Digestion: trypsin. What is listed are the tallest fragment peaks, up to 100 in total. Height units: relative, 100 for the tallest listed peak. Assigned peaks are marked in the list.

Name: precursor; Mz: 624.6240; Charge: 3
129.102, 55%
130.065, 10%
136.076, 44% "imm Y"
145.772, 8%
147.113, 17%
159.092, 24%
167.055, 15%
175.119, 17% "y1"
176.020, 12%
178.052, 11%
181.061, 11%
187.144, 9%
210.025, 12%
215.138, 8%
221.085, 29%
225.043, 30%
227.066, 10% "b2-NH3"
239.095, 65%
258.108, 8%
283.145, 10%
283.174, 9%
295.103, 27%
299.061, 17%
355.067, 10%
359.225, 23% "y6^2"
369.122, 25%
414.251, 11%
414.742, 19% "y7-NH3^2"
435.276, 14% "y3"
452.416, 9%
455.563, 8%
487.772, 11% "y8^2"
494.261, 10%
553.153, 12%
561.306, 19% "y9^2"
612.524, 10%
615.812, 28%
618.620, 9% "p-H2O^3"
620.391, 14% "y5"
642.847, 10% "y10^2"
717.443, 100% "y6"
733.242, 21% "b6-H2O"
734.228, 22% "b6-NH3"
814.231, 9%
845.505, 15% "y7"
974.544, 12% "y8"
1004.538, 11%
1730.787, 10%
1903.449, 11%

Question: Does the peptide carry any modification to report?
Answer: No reportable modification.

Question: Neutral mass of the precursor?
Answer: By the relation M = (m/z − 1.00728) × 3, M is 1870.850 Da.

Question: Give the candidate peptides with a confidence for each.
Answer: QDDDNYFEQPGKLFR [confident]

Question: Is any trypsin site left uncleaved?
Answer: Yes, 1; the enzyme did not cut after K12.

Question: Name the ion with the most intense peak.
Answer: The peak at m/z 717.443 comes from y6, that is, the last 6 residues (PGKLFR), charge 1+.

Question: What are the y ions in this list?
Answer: y1, y3, y5, y6, y7, y8, y9 and y10.

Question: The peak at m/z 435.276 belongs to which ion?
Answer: The ion at m/z 435.276 is y3, corresponding to the last 3 residues (LFR), charge 1+.